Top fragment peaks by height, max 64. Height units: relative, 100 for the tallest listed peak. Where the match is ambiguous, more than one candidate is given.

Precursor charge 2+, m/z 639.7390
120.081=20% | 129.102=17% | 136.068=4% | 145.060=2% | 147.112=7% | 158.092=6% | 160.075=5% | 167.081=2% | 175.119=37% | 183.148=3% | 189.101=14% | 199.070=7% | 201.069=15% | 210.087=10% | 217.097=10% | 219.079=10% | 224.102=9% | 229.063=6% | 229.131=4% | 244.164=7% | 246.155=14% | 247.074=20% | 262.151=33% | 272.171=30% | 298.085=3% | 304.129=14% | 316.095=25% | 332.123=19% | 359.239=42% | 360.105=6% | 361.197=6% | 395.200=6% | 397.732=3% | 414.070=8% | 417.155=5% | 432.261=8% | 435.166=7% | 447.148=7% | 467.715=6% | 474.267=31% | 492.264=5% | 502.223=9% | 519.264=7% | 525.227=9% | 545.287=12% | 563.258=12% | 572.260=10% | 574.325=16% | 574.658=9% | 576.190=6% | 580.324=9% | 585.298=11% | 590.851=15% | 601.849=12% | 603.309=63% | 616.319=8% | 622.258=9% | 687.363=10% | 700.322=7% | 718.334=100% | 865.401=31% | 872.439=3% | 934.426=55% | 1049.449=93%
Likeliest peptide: MDS(ph)FDEDLAR
Reliability: 99%
Not ruled out: none close
Modifications: phosphorylation on S3
Molecular formula: C49H76N13O23PS
Calculated mass: 1277.4635 Da
Mass error: -0.1 ppm
Matched intensity: 60%
Backbone bonds with an ion: 8 of 9
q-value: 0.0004
Observed mass: 1277.463 Da
Stretches of unproven order: M1-D2
Explained peaks:
* 175.119 = y1 +R
* 246.155 = y2 +A
* 359.239 = y3 +L
* 474.267 = y4 +D
* 603.309 = y5 +E
* 718.334 = y6 +D
* 865.401 = y7 +F
* 247.074 = b2 +MD
* 414.070 = b3 +S(ph)
* 158.092 = y1-NH3
* 229.131 = y2-NH3
* 585.298 = y5-H2O
* 700.322 = y6-H2O
* 934.426 = y8-H3PO4
* 467.715 = y8-H3PO4++
* 1049.449 = y9-H3PO4
* 525.227 = y9-H3PO4++
* 229.063 = b2-H2O
* 316.095 = b3-H3PO4
* 219.079 = a2
* 360.105 = int(DED)
* 120.081 = imm F

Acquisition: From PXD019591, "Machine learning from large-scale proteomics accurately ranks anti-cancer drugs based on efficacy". Organism(s): Homo sapiens. Sample conditions: material: cancer cell line. Digestion protease: trypsin. These spectra were measured on Q Exactive Plus.